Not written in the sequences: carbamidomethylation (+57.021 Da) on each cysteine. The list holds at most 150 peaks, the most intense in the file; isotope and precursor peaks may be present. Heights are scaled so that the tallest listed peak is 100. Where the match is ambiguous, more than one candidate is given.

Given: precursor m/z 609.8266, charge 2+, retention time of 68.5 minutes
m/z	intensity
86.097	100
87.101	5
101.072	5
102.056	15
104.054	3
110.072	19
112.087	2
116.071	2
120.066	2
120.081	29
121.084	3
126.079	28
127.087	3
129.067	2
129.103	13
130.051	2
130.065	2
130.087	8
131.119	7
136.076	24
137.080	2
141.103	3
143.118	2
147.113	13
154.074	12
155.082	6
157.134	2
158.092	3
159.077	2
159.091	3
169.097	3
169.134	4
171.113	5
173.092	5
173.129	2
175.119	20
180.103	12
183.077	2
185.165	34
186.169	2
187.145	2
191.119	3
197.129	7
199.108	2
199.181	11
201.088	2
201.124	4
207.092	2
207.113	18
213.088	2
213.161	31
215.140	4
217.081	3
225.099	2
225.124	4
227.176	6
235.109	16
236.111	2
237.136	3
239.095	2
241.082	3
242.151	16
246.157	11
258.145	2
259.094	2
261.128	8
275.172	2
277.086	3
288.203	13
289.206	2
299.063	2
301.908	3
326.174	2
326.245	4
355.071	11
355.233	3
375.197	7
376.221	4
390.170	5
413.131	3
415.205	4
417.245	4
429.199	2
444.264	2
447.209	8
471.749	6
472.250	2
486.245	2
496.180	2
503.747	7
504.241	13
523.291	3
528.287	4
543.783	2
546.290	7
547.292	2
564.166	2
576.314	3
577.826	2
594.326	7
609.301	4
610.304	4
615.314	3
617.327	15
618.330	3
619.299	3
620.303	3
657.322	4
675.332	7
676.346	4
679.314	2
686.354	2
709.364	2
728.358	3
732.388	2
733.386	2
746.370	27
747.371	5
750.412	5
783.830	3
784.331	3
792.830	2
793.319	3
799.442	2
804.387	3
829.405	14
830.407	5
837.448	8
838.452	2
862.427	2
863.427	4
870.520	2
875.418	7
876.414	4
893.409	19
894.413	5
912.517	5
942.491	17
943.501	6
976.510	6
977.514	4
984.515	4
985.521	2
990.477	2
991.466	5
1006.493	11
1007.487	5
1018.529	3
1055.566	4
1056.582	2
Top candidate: VLLM[+15.9949]ELEEAR [0.99]
Mods: oxidation on M4 | Formula: C52H91N13O18S | Calculated monoisotopic mass: 1217.6326 Da | Matched intensity: 42% | Protein match: Nucleoprotein TPR (TPR, P12270) | Species: Homo sapiens | Neutral mass: 1217.639 Da | Order taken from the database: V1-L2
Assignments:
86.097 → immonium L/I
87.101 → immonium L/I M+1
102.056 → immonium E
104.054 → immonium M
112.087 → immonium R-NH3
158.092 → y1-NH3
175.119 → y1
185.165 → a2
186.169 → a2 M+1
213.161 → b2
246.157 → y2
326.245 → b3
375.197 → y3
390.170 → int(LM[+15.9949]E)
415.205 → y7-CH4SO²⁺
447.209 → y7²⁺
471.749 → y8-CH4SO²⁺
472.250 → y8-CH4SO²⁺ M+1
503.747 → y8²⁺
504.241 → y4
577.826 → precursor-CH4SO²⁺
617.327 → y5
618.330 → y5 M+1
728.358 → y6-H2O
746.370 → y6
747.371 → y6 M+1
829.405 → y7-CH4SO
830.407 → y7-CH4SO M+1
893.409 → y7
894.413 → y7 M+1
942.491 → y8-CH4SO
943.501 → y8-CH4SO M+1
1006.493 → y8
1007.487 → y8 M+1

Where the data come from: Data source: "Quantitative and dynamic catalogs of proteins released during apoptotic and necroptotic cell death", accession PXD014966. The sample comes from Homo sapiens. The study maps proteins released by human myeloid cells undergoing TNF-induced apoptosis or necroptosis using label-free proteomics in time-course experiments. These runs are total proteomes of cells treated with vehicle, a caspase inhibitor, or TNF plus a SMAC mimetic for 1 to 7 hours. Sample details: time: 7 h; method: label-free. The peptides result from digestion with trypsin. Method used for fragmentation: HCD.